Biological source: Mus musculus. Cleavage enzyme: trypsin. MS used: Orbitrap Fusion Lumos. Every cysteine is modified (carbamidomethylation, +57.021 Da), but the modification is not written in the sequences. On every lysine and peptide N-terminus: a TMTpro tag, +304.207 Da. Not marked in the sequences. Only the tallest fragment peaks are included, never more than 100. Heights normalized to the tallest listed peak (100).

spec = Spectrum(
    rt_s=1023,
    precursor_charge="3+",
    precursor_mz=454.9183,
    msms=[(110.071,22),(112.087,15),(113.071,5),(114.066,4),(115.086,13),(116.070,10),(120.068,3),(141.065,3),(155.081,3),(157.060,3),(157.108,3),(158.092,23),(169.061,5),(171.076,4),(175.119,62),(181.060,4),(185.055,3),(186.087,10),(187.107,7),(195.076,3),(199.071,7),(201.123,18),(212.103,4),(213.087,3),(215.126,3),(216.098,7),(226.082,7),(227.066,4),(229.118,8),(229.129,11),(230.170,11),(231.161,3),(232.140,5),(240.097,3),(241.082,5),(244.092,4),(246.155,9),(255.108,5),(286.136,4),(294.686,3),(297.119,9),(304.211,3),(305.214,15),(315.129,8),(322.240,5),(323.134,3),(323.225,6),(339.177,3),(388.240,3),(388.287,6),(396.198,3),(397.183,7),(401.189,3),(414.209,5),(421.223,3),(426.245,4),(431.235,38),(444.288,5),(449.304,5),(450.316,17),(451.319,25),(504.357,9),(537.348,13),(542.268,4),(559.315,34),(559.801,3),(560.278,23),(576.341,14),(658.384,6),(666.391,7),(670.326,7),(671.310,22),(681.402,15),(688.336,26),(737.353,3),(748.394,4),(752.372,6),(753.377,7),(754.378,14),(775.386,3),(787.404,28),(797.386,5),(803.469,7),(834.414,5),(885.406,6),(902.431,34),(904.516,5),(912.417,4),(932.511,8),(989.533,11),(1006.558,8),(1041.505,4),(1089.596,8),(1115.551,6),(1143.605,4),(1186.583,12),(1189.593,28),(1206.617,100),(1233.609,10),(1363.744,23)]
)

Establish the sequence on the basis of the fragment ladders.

The uncharged mass of the precursor at m/z 454.9183 (3+) is 1361.733 Da.

y ions: C-terminus first, starting mass water plus a proton (19.018):
y1 175.119: +156.101 = R
y2 246.155: +71.036 = A
y4 431.235: +185.080 = a gap that could be A + N, or G + Q
y5 560.278: +129.043 = E
y6 688.336: +128.058 = Q
y7 787.404: +99.068 = V
y8 902.431: +115.027 = D
From the final y ion to the whole peptide (MH+): 460.31 = R with the terminal +304.21

The b series goes from the N-terminus, and its starting value is a proton (1.007):
b2 576.341: +575.334 = a gap that could be D + R, after taking off the terminal +304.21
b4 803.469: +227.128 = a gap that could be A + R, or L/I + N, or Q + V
b5 932.511: +129.042 = E
b6 989.533: +57.022 = G
MH+ minus water minus the last b ion: 355.20 = a gap (residues unknown)

From b 989.533, y 246.155 and the neutral mass: 128.06 = Q

The peptide in the match is RDVQEGQAR, at 1361.734 Da by calculation.

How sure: 99%
Assigned peaks: 175.119: y1, 431.235: y4, 559.315: b2-NH3, 902.431: y8, 787.404: y7, 688.336: y6, 560.278: y5, 158.092: y1-NH3, 671.310: y6-NH3, 112.087: imm(R-NH3), 305.214: tag ion, 576.341: b2, 229.129: y2-NH3, 989.533: b6, 297.119: internal QEG-H2O, 246.155: y2, 315.129: internal QEG, 932.511: b5, 803.469: b4, 670.326: y6-H2O, 885.406: y8-NH3, 658.384: b3-NH3, 904.516: a5, 414.209: y4-NH3, 542.268: y5-H2O, 157.108: y1-H2O, 231.161: b1^2